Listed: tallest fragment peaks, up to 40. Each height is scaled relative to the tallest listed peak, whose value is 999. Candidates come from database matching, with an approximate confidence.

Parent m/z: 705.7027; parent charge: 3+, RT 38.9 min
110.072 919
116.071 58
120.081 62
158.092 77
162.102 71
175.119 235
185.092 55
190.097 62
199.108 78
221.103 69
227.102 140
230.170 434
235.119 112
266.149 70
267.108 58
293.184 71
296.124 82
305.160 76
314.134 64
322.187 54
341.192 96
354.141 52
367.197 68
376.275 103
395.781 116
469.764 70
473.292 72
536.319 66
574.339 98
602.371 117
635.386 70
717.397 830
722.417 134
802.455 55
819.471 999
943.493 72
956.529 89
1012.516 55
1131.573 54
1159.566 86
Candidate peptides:
1. (ac)-TTK(tmt)DPESEHPSVTLFR [99%]
PTMs: acetylation on the N-terminus and a TMT 6/10/11-plex tag on K3
Monoisotopic mass: 2114.0847 Da
Explained intensity: 86%
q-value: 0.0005
Source protein: Aminoacylase-1 (Acy1, Q99JW2)
Protein positions: 2-17
Taxon: Mus musculus
Order not fixed by the main ion series: T1-K3, P5-E6, S7-E8, T13-L14
Identified fragments: 819.471 y7+ | 110.072 imm H | 717.397 b4+ | 230.170 tag ion | 175.119 y1+ | 227.102 b2-H2O+ | 722.417 y6+ | 602.371 b3+ | 235.119 internal HP | 574.339 internal TK(tmt)D | 956.529 y8+ | 1159.566 b8+ | 296.124 internal PES-H2O | 158.092 y1-NH3+ | 305.160 y2-NH3+ | 473.292 internal K(tmt)D | 943.493 b6+ | 635.386 y5+ | 469.764 y8-H2O++ | 536.319 y4+ | 314.134 internal PES | 120.081 imm F | 116.071 a1+ | 267.108 internal EH | 185.092 internal PS | 1012.516 b7-H2O+ | 1131.573 a8+ | 322.187 y2+ | 354.141 internal SEH

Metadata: The sample originates from Mus musculus. Recorded for this sample: strain: C57BL/6 background; material: tibialis anterior muscle; health: mixed: healthy and Duchenne muscular dystrophy models; multiplexed genotypes: wild type, mdx, mdx52 (3 mice each); fraction: IEF fraction 57. The peptides come from proteins digested with trypsin. The measurements used Q Exactive as the mass spectrometer and HCD for fragmentation.